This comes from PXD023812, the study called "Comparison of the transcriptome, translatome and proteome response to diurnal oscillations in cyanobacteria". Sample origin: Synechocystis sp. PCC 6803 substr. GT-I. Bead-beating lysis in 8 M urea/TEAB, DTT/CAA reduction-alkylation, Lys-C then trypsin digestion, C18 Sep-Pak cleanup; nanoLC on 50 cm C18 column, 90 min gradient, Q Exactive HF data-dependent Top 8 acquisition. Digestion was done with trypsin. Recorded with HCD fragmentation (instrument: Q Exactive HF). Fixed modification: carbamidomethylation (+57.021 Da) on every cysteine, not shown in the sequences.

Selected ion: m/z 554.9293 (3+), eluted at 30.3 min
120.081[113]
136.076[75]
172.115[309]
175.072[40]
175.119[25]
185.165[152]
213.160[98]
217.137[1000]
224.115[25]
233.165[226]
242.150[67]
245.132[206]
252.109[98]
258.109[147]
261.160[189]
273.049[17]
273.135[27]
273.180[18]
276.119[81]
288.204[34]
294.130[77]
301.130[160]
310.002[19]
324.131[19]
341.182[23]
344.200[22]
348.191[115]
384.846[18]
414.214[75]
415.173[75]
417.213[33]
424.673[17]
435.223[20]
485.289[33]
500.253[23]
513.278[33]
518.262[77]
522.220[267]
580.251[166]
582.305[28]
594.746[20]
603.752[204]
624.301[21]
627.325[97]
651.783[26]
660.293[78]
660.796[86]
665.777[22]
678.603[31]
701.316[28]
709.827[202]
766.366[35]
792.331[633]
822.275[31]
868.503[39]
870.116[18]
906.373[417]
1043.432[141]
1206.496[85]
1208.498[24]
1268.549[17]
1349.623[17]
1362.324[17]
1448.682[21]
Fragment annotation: y1 (175.119), y5 (580.251), y7 (792.331), y8 (906.373), y9 (1043.432), y9++ (522.220), y10 (1206.496), y10++ (603.752), y11++ (660.293), y12++ (709.827), y13++ (766.366), b2 (245.132), b3 (344.200), b12++ (701.316), y10-H2O++ (594.746), y11-NH3++ (651.783), a2 (217.137), IV-CO internal (185.165), IV internal (213.160), HN-CO internal (224.115), HN internal (252.109), YH-CO internal (273.135), YH internal (301.130), IYH internal (414.214), YHN internal (415.173), VIYH internal (513.278), imm(Y) (136.076), y11++ iso1 (660.796)
Proposed sequence: MIVIYHNPDCGTSR
Assignment confidence: secure
Molecular formula: C70H111N21O22S2 | Theoretical neutral mass: 1661.7654 Da | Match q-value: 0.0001 | Order taken from the database: P8-D9, C10-T12